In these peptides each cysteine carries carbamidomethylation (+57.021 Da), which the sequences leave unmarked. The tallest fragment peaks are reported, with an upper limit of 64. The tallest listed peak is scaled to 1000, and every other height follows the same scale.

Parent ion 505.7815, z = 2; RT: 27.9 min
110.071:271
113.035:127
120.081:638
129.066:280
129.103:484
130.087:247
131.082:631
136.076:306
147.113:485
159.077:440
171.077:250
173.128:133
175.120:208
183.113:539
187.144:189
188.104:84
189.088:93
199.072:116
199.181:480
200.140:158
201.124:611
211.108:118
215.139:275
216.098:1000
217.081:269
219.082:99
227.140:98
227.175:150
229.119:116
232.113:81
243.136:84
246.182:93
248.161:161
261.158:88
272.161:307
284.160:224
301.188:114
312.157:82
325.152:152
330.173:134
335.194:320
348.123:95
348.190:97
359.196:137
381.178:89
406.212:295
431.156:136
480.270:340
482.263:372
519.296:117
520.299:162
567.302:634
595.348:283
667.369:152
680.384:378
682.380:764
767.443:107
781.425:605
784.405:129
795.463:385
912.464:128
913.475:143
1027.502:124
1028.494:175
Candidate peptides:
- TNISIFSTK	very high
Mods: none | Chemical formula: C45H75N11O15 | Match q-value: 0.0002 | Observed mass: 1009.548 Da | Residues the ladder does not order: T1-N2
What each peak is: y1 (147.113) | y2 (248.161) | y3 (335.194) | y4 (482.263) | y5 (595.348) | y6 (682.380) | y7 (795.463) | b2 (216.098) | y1-H2O (129.103) | y1-NH3 (130.087) | b2-NH3 (199.072) | b3-NH3 (312.157) | a2 (188.104) | a3 (301.188) | internal-SIF (348.190) | imm(F) (120.081)
Likely also present: SALITDMTISPHAR (3+, m/z 504.93): b2 (159.077) | y1 (175.120) | b3 (272.161) | y4 (480.270) | y5 (567.302) | y6 (680.384) | y9 (1027.502)

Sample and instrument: Conditions of this sample: organism: Plasmodium falciparum; strain: NF54; extract: streptavidin pull-down of biotinylated proteins; method: nanoLC-MS/MS Orbitrap Exploris 480 DDA positive mode. enzyme=trypsin. Fragmented by HCD.